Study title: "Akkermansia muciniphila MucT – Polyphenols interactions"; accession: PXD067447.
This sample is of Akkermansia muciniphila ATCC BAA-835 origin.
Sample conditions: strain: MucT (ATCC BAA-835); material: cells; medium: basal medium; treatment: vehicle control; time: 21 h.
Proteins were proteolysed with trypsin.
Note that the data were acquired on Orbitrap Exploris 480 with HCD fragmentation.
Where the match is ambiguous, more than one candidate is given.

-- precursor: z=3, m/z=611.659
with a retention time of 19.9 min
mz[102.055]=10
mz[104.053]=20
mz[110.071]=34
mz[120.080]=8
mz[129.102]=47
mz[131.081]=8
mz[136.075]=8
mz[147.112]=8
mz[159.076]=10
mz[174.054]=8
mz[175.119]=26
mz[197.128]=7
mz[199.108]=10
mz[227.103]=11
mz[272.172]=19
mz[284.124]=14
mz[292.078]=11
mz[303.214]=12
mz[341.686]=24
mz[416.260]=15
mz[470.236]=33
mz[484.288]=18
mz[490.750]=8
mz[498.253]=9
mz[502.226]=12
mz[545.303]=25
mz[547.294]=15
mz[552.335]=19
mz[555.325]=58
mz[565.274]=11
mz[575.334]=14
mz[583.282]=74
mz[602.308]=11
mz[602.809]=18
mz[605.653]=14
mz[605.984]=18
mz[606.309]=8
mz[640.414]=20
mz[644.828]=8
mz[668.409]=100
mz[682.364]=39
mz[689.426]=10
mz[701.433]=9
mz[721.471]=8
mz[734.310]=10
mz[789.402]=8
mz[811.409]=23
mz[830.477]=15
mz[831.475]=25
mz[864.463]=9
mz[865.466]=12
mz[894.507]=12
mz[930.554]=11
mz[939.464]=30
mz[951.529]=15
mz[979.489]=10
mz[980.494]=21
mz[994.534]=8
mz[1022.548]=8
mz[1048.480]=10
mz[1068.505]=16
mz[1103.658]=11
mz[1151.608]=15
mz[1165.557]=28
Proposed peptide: VRIDAIPEGAEHEQIR (confident, 99%)
Mods: none
Calculated mass: 1831.9541 Da
Taxon: Akkermansia muciniphila
Observed mass: 1831.955 Da
Fragment matches:
102.055,immonium E
110.071,immonium H
120.080,b2-NH3++
175.119,y1
199.108,PE-CO internal
227.103,PE internal
284.124,PEG internal
341.686,y5++
416.260,y3
470.236,y8++
484.288,b4
545.303,y4
555.325,b5
583.282,y10++
605.653,precursor-H2O+++
605.984,precursor-NH3+++
640.414,a6
644.828,b12++
668.409,b6
682.364,y5
789.402,y14++
811.409,y6
894.507,b8
939.464,y8
951.529,b9
1068.505,y9
1151.608,b11
1165.557,y10